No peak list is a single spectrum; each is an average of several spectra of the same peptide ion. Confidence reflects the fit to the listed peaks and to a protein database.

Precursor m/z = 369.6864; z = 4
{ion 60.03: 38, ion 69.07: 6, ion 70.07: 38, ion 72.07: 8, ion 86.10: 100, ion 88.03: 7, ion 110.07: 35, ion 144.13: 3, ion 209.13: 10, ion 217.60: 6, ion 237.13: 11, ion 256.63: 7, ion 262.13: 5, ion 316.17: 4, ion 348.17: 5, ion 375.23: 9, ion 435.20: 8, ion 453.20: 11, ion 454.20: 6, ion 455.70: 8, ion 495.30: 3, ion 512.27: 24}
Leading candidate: HVESIGDPEHISR
Chance of being right: 99%
Not ruled out: none close
Molecular formula: C62H98N20O22
Theoretical neutral mass: 1474.7165 Da
From protein: Alpha-2-macroglobulin receptor-associated protein (Lrpap1, Q99068)
Order not shown by the fragments: H1-V2, E3-S4, G6-E9
Peak assignments:
m/z 70.07: imm. P
m/z 72.07: imm. V
m/z 86.10: imm. L/I
m/z 88.03: y1++
m/z 110.07: imm. H
m/z 209.13: a2
m/z 237.13: b2
m/z 256.63: y4++
m/z 262.13: y2
m/z 348.17: b3-H2O
m/z 375.23: y3
m/z 435.20: b4-H2O
m/z 453.20: b4
m/z 455.70: y8++
m/z 495.30: y4-NH3
m/z 512.27: y4

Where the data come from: Species of origin: Rattus norvegicus. Peptides were fragmented with CID. Fragment masses are of low resolution, good to about 0.5 m/z.